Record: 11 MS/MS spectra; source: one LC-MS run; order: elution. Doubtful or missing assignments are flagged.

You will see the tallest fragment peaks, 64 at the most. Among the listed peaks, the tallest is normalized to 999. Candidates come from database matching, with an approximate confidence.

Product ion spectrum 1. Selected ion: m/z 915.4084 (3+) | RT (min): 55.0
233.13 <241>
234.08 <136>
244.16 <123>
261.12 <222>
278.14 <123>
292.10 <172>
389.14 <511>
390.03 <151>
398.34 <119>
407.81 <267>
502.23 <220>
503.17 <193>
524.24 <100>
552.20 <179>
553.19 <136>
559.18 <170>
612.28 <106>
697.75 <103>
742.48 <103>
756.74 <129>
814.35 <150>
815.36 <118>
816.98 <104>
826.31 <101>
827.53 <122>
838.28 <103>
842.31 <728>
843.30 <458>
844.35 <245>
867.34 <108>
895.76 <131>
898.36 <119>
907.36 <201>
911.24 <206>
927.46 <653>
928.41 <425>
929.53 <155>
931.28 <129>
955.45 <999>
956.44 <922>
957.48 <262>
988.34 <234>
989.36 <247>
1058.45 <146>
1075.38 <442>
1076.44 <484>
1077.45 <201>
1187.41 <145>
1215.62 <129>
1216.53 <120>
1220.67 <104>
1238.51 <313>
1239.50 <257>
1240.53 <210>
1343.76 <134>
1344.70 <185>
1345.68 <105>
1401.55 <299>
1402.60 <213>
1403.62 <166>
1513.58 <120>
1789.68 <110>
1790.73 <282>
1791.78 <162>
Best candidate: TREDGPWIPYQYYSGSCENTYSK
Reliability: confident
Peaks accounted for: b8 at 955.45, b7 at 842.31, a8 at 927.46, b7 iso1 at 843.30, y10 at 1075.38, y11 at 1238.51, y12 at 1401.55, y11 iso1 at 1239.50, y7 at 844.35, y9 at 988.34, b4 at 502.23, y12 iso1 at 1402.60, b15++ at 907.36, b5 at 559.18, a7 at 814.35, b11 at 1343.76, y15++ at 895.76, b10 at 1215.62, y8 at 931.28, b10 iso1 at 1216.53, b15-H2O++ at 898.36, y15 at 1789.68, y5 at 612.28, y7-H2O or b13-H2O++ at 826.31

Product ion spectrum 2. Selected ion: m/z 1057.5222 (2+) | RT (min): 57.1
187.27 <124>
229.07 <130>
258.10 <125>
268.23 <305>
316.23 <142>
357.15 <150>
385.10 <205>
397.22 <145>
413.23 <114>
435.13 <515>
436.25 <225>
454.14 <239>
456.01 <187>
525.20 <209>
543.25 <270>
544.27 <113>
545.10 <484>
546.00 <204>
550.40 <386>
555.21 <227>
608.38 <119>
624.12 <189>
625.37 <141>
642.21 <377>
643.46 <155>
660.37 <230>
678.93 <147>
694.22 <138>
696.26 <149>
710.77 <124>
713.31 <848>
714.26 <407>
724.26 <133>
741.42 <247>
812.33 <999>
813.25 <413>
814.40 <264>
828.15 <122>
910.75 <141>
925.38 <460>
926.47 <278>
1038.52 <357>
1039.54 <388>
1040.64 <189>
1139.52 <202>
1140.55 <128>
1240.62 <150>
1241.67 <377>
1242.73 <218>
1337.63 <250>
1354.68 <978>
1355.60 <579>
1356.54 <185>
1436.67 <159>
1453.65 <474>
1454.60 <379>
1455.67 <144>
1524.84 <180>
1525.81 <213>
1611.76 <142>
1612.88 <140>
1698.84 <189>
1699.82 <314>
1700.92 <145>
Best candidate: VSVESSAVN[Deamidated]TTLIVYDC[Carbamidomethyl]QK
Reliability: possible
Other contenders: VSVESSAVNTTLIVYDC[Carbamidomethyl]QK at M+1 - possible
The extra dalton could be deamidation or an isotope peak.
Peaks accounted for, assuming the first: y6 at 812.33, y5 at 713.31, y11 at 1355.60, y3 at 435.13, y7 at 925.38, y6 iso1 at 813.25, y5 iso1 at 714.26, y4 at 550.40, b7-H2O at 642.21, y8 at 1038.52, y15 at 1699.82, b3-H2O at 268.23, y7 iso1 at 926.47, y11-H2O at 1337.63, b8-H2O at 741.42, b7 at 660.37, y13 at 1525.81, y9 at 1139.52, y11 iso1 at 1356.54, y12-H2O at 1436.67, y10 at 1240.62, y5-NH3 at 696.26, y15 iso1 at 1700.92, b4-H2O at 397.22, y9 iso1 at 1140.55, a3 or y2-NH3 at 258.10

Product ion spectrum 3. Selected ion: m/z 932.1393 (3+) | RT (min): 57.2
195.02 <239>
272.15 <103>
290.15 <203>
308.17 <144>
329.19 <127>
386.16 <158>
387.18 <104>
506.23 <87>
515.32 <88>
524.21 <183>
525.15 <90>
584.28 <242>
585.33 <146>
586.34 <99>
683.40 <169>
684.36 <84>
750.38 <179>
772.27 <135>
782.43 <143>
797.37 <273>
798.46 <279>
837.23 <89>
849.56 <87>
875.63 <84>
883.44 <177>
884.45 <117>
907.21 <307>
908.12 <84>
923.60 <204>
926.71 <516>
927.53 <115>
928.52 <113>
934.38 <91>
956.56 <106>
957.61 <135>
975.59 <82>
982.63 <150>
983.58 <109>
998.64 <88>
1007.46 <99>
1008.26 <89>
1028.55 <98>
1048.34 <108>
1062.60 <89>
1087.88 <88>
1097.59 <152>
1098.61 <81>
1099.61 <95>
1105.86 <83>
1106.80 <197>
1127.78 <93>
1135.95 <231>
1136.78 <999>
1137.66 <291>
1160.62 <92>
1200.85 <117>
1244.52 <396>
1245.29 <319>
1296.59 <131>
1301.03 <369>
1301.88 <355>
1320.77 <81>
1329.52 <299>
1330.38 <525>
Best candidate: HGLSEPSEITSPIQAQDVTVVPSAPGR and a sodium ion in place of a proton (+21.982 Da), position not fixed by the fragments
Reliability: probable
Peaks accounted for: y24++ at 1244.52, y25++ at 1301.03, b17++ at 907.21, y6 at 584.28, b2 at 195.02, y22++ at 1135.95, b3-H2O at 290.15, b5 at 524.21, y9 at 883.44, y7 at 683.40, y11 at 1097.59, y10 at 982.63, b3 at 308.17, y8 at 782.43, y13 at 1296.59, y3 at 329.19, y23++ at 1200.85, y9 iso1 at 884.45, y10 iso1 at 983.58, b18++ at 956.56, b19++ at 1007.46, b11 at 1160.62, y21++ at 1087.88, b5-H2O at 506.23, b16++ at 849.56, y7 iso1 at 684.36, y11 iso1 at 1098.61

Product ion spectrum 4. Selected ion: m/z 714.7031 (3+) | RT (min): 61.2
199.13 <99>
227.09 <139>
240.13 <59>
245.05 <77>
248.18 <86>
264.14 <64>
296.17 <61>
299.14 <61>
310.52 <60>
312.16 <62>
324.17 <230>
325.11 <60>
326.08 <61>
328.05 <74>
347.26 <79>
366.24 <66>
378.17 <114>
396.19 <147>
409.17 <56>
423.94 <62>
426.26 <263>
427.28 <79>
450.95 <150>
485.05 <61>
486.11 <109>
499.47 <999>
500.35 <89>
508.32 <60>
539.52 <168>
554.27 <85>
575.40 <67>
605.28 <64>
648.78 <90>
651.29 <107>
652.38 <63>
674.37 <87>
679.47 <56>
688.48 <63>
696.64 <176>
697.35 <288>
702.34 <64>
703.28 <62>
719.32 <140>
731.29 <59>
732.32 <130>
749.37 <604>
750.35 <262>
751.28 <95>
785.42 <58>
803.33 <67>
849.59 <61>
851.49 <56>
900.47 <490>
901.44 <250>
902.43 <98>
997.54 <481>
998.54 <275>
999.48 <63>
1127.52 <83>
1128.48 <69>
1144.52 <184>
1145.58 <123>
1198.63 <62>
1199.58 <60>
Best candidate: TPLNPPEPPSN[Deamidated]PPEVLDVTK
Reliability: probable
Peaks accounted for: y9++ at 499.47, b7 at 749.37, y8 at 900.47, y9 at 997.54, y13++ at 697.35, b4 at 426.26, b7 iso1 at 750.35, y8 iso1 at 901.44, y8++ at 450.95, b7-NH3 at 732.32, b2 at 199.13, y12++ at 648.78, y6 at 674.37, y2 at 248.18, b11-H2O at 1127.52, y3 at 347.26, b4 iso1 at 427.28, y5 at 575.40, y7 at 803.33, y13-H2O++ at 688.48, b3 at 312.16, b7-H2O at 731.29, y7-H2O at 785.42, b4-NH3 at 409.17

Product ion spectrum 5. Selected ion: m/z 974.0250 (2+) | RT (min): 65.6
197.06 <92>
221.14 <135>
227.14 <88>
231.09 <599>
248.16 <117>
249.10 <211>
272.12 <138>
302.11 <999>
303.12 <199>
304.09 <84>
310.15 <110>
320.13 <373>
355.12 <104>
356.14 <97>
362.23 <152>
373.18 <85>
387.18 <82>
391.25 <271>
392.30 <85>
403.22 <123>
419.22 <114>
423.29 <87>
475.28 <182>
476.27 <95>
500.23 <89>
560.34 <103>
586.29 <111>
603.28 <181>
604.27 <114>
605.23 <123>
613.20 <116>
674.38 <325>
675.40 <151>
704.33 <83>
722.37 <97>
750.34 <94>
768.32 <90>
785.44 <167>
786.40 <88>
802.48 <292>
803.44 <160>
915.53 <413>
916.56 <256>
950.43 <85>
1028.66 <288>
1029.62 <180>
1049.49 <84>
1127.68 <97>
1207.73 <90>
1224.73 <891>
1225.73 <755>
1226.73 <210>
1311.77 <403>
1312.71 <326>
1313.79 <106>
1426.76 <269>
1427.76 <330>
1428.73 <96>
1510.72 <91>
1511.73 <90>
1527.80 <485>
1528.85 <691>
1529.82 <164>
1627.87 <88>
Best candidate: FTAVTDSPVLLQAQ[Deamidated]LNTK
Reliability: probable
Other contenders: FTAVTDSPVLLQ[Deamidated]AQLNTK - unlikely
These differ only in where the modification sits.
Peaks accounted for, assuming the first: b3-H2O at 302.11, y11 at 1225.73, y14 at 1528.85, b2-H2O at 231.09, b3 at 320.13, y13 at 1427.76, y12 at 1312.71, a4 at 391.25, y8 at 916.56, b2 at 249.10, y11 iso1 at 1226.73, y4 at 475.28, y9 at 1029.62, y7-H2O at 785.44, y14 iso1 at 1529.82, y7 at 803.44, y3 at 362.23, y6 at 675.40, a2 at 221.14, y2 at 248.16, b4 at 419.22, y5-H2O at 586.29, y12 iso1 at 1313.79, b7 at 722.37, y13 iso1 at 1428.73, y11-H2O at 1207.73, y15 at 1627.87, b7-H2O at 704.33

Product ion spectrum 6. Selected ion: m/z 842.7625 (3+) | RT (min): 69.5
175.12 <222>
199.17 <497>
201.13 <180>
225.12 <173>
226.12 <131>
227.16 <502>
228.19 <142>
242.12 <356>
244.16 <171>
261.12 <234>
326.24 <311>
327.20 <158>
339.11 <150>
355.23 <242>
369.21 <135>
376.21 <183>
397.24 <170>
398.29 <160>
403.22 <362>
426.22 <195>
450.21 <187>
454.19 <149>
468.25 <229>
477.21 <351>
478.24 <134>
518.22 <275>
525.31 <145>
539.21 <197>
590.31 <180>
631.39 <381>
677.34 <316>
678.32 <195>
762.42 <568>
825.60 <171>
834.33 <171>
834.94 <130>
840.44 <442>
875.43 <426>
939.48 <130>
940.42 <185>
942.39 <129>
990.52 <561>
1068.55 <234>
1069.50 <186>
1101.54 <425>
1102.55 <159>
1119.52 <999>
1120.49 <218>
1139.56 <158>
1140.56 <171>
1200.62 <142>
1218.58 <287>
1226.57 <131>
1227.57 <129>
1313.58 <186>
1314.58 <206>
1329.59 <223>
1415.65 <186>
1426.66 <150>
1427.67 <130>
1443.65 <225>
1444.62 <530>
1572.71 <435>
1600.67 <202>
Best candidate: none found

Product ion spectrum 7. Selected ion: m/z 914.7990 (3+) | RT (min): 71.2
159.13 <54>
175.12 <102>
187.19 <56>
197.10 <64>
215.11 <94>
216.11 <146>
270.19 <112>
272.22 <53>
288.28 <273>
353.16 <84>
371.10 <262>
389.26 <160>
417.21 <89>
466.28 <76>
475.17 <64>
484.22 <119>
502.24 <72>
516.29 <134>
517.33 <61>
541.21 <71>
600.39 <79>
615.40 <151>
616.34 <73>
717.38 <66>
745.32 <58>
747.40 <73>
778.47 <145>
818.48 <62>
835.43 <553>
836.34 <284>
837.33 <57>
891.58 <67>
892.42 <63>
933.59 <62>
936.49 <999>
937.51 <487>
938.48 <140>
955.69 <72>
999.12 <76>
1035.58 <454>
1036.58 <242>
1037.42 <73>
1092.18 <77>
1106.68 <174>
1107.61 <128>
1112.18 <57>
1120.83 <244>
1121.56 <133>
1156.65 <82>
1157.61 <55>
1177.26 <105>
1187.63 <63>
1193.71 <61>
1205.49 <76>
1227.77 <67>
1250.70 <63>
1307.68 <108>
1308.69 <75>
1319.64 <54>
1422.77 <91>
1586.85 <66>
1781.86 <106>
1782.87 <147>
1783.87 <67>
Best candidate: SSITLGWSKPVYDGGSAVTGYVVEIR at M+1
Reliability: probable
Peaks accounted for: y8 at 936.49, y7 at 835.43, y8 iso1 at 937.51, y9 at 1035.58, y7 iso1 at 836.34, y2 at 288.28, b4-H2O at 371.10, y21++ at 1120.83, y9 iso1 at 1036.58, y10 at 1106.68, b4 at 389.26, y5 at 615.40, y6 at 778.47, y4 at 516.29, y10 iso1 at 1107.61, b5-H2O at 484.22, b3-H2O or y2-H2O at 270.19, y13 at 1307.68, y17 at 1781.86, y22++ at 1177.26, y1 or b2 at 175.12, y14 at 1422.77, y3 at 417.21, b11 at 1156.65, y20++ at 1092.18, y19++ at 999.12, y13 iso1 at 1308.69, y5 iso1 at 616.34, y21+++ at 747.40, y18++ at 955.69, b5 at 502.24, y17++ at 891.58, a7 at 717.38, y12 at 1250.70, y4 iso1 at 517.33, y11 at 1193.71, b7 at 745.32, b11 iso1 at 1157.61, imm. W at 159.13, b12 at 1319.64

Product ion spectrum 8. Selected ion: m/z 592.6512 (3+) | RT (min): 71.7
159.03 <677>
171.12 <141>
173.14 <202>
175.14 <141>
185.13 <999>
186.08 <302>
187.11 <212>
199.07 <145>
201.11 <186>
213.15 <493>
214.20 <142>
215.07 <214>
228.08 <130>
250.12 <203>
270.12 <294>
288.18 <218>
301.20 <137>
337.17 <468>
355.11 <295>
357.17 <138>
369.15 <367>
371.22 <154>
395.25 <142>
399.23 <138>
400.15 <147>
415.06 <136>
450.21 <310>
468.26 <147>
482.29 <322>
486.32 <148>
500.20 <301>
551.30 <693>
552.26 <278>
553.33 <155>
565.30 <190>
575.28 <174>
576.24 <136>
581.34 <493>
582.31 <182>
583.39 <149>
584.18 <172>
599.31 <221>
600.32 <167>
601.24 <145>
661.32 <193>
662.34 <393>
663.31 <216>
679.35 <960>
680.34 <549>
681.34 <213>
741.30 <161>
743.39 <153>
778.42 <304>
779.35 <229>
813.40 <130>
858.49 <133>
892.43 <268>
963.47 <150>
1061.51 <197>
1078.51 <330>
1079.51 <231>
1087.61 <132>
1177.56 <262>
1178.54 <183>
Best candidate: LVWTVVDANVQTLSCK
Reliability: confident
Peaks accounted for: a2 at 185.13, y6 at 679.35, y5 at 551.30, imm. W at 159.03, y6 iso1 at 680.34, b5-H2O at 581.34, b2 at 213.15, y3 at 337.17, y6-NH3 at 662.34, y10 at 1078.51, y9++ or b4-H2O at 482.29, y4 at 450.21, y7 at 778.42, b4 or b9++ at 500.20, y5 iso1 at 552.26, y8 at 892.43, y11 at 1177.56, y10 iso1 at 1079.51, b5 at 599.31, y6-NH3 iso1 at 663.31, y2 at 250.12, y10-NH3 at 1061.51, y6-H2O at 661.32, y11 iso1 at 1178.54, b5-H2O iso1 at 582.31, a3 at 371.22, y9 at 963.47, b3 at 399.23, b7 at 813.40

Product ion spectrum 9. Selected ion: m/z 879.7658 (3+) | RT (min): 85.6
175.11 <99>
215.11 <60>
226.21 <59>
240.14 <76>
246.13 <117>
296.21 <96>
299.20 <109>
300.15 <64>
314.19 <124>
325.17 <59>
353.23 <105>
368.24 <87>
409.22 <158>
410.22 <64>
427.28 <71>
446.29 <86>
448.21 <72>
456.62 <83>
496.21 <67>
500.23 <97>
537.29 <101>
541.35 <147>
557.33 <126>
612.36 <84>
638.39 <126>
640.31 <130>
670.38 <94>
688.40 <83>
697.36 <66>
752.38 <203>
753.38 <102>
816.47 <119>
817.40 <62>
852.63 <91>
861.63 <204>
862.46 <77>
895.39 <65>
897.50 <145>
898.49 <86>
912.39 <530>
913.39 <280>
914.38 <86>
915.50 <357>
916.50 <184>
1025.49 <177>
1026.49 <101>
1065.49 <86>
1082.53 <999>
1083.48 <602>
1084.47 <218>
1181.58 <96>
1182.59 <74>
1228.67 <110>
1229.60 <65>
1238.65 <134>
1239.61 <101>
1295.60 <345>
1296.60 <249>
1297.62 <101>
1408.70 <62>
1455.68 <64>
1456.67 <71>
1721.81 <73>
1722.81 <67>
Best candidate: ELGAFGLQVPSELGGVGLC[Carbamidomethyl]NTQYAR at M+1
Reliability: possible
Other contenders: ELGAFGLQ[Deamidated]VPSELGGVGLC[Carbamidomethyl]NTQYAR - unlikely
The extra dalton could be deamidation or an isotope peak.
Peaks accounted for, assuming the first: y9 at 1082.53, y9 iso1 at 1083.48, y7 at 912.39, b9 at 915.50, y12 at 1295.60, y7 iso1 at 913.39, y12 iso1 at 1296.60, y16++ at 861.63, y6 at 752.38, b9 iso1 at 916.50, y8 at 1025.49, y3 at 409.22, b9-H2O at 897.50, y11 at 1238.65, b6-H2O at 557.33, y5 at 638.39, b8 at 816.47, y2 at 246.13, b12 at 1228.67, b4-H2O at 353.23, y6 iso1 at 753.38, y11 iso1 at 1239.61, y4 at 537.29, y8 iso1 at 1026.49, y1 at 175.11, b5-H2O at 500.23, y10 at 1181.58, b7-H2O at 670.38, y16-H2O++ at 852.63, y9-NH3 at 1065.49, b7 at 688.40, y7++ at 456.62, y10 iso1 at 1182.59, y16 at 1721.81, b15 iso1 at 1456.67, y16 iso1 at 1722.81, b12 iso1 at 1229.60, y7-NH3 at 895.39, b15 at 1455.68, y13 at 1408.70, b8 iso1 at 817.40, a2 at 215.11

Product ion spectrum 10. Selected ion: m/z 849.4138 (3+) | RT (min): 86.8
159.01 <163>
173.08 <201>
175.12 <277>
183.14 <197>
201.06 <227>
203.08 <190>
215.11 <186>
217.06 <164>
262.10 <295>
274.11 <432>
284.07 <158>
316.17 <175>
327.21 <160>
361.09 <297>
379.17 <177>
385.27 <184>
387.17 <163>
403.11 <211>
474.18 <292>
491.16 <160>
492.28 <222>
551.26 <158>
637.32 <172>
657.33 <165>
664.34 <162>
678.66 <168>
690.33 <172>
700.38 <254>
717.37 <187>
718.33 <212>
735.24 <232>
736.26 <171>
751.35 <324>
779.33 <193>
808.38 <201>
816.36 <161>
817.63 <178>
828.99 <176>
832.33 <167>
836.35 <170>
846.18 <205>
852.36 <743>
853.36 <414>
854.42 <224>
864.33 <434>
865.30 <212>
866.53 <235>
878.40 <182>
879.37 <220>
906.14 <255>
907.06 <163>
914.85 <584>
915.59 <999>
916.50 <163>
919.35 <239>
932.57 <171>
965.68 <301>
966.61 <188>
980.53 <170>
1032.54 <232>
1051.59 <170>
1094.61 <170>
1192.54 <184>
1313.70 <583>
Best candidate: AMLSWEPPLED[Dehydrated]GGSEITNYIVDK
Reliability: possible
Other contenders: AMLSWEPPLE[Dehydrated]DGGSEITNYIVDK - unlikely; AMLSWEPPLEDGGS[Dehydrated]EITNYIVDK - unlikely
These differ only in where the modification sits.
Peaks accounted for, assuming the first: y7 at 852.36, y17++ at 914.85, y7 iso1 at 853.36, y6 at 751.35, y8 at 965.68, y3 at 361.09, y2 at 262.10, y4 at 474.18, a2 at 175.12, y16++ at 866.53, b6 at 718.33, b4 at 403.11, b2 at 203.08, y8 iso1 at 966.61, b3 at 316.17, a6 at 690.33, y5 at 637.32, y9 at 1094.61, imm. W at 159.01

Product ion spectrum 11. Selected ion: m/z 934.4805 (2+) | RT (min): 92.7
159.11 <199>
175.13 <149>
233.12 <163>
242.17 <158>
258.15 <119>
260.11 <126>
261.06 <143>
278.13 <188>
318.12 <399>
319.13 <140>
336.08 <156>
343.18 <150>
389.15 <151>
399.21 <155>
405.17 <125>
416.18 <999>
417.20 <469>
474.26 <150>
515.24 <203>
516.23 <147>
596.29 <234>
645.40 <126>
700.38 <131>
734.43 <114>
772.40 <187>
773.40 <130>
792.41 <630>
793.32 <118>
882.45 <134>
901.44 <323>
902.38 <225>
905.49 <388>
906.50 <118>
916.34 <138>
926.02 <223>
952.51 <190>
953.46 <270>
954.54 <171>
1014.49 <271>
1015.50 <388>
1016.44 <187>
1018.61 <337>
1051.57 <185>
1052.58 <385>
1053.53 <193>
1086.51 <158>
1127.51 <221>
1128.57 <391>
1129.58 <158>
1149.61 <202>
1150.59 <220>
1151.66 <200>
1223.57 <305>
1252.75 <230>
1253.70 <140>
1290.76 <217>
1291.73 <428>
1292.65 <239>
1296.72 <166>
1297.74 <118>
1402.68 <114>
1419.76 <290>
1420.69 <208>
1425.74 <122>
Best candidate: TSFIQYLLEQ[Deamidated]EVPGSR
Reliability: likely
Peaks accounted for: y4 at 416.18, y11 at 1291.73, b3-H2O at 318.12, y10 at 1128.57, y9 at 1015.50, y12 at 1419.76, y11 iso1 at 1292.65, y8 at 902.38, y12 iso1 at 1420.69, y5 at 515.24, y9 iso1 at 1016.44, y10 iso1 at 1129.58, b3 at 336.08, y4-NH3 at 399.21, y1 at 175.13, y3 at 319.13, y7 at 773.40, y12-NH3 at 1402.68

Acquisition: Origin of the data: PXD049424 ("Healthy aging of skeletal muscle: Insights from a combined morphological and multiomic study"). The biological source of the sample is Homo sapiens. Proteolysis: trypsin. Which instrument and fragmentation? Orbitrap Fusion Lumos and HCD. Expect fragment mass errors of up to 0.5 m/z.